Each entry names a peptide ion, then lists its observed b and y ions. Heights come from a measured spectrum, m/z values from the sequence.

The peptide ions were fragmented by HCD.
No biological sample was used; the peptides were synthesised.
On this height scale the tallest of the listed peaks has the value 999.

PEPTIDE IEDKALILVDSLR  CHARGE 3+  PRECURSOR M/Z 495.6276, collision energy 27
175.119 40 y1
243.134 90 b2
288.203 20 y2
295.169 90 y5++
335.692 30 b6++
351.711 60 y6++
358.161 10 b3
375.235 280 y3
392.234 70 b7++
448.776 40 b8++
486.256 30 b4
490.262 999 y4
557.293 80 b5
564.361 20 y10++
589.330 969 y5
599.340 20 b11++
621.874 90 y11++
670.377 400 b6
686.396 130 y12++
702.414 509 y6
783.461 589 b7
815.499 70 y7
896.545 190 b8
928.583 30 y8
999.620 30 y9

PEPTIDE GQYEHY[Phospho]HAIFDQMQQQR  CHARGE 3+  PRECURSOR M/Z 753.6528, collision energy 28
175.119 100 y1
186.087 240 b2
303.178 100 y2
431.236 160 y3
498.174 440 b7++
533.693 999 b8++
540.748 70 y8++
559.295 310 y4
590.235 500 b9++
663.769 150 b10++
690.335 320 y5
721.282 410 b11++
785.312 210 b12++
818.394 340 y6
850.832 80 b13++
891.383 100 y13++
933.421 420 y7
955.904 100 y14++
995.341 110 b7
1037.435 190 y15++
1066.378 130 b8
1080.489 809 y8
1179.462 80 b9
1193.573 170 y9
1264.610 100 y10

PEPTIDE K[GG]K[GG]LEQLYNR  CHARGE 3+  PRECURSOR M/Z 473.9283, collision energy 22
175.119 60 y1
226.616 40 y3++
283.158 80 y4++
289.162 170 y2
299.687 50 b3++
347.188 90 y5++
364.208 230 b4++
411.709 40 y6++
428.238 340 b5++
452.225 999 y3
468.251 470 y7++
484.780 250 b6++
485.283 200 b2
565.309 639 y4
566.311 210 b7++
598.367 140 b3
693.368 320 y5
727.410 180 b4
822.410 80 y6
855.468 120 b5
968.552 40 b6